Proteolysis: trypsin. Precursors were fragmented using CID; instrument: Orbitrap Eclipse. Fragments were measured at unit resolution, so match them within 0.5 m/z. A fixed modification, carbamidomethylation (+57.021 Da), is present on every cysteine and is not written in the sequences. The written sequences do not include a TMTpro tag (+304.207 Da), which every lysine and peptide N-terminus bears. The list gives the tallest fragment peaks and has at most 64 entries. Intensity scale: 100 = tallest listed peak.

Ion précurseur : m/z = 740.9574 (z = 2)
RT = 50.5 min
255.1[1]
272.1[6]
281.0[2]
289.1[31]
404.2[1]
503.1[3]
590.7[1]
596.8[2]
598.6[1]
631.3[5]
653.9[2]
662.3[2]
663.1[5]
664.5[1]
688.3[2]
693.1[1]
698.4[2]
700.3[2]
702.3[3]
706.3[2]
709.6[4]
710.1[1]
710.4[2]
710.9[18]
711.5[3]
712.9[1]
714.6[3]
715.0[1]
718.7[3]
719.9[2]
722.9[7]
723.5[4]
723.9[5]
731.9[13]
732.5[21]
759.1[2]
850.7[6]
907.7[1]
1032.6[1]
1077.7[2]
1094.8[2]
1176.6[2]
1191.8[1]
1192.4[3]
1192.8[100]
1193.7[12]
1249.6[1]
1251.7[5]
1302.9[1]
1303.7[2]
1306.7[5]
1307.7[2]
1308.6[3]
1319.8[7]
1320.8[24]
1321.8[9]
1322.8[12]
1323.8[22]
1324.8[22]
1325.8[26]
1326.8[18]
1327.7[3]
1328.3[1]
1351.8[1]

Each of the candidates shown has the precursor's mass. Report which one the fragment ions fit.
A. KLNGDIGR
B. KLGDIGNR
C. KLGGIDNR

C
In terms of matched b and y ions, the counts are 5 for A, 8 for B and 10 for C.

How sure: firm
Annotated peaks:
  1192.8 b6
  289.1 y2
  731.9 precursor-H2O²⁺
  1193.7 b6 isotope
  272.1 y2-NH3
  850.7 b2
  1306.7 b7
  631.3 y6
  709.6 a1
  1077.7 b5
  596.8 b6²⁺
  653.9 b7²⁺
  1307.7 b7 isotope
  907.7 b3
  404.2 y3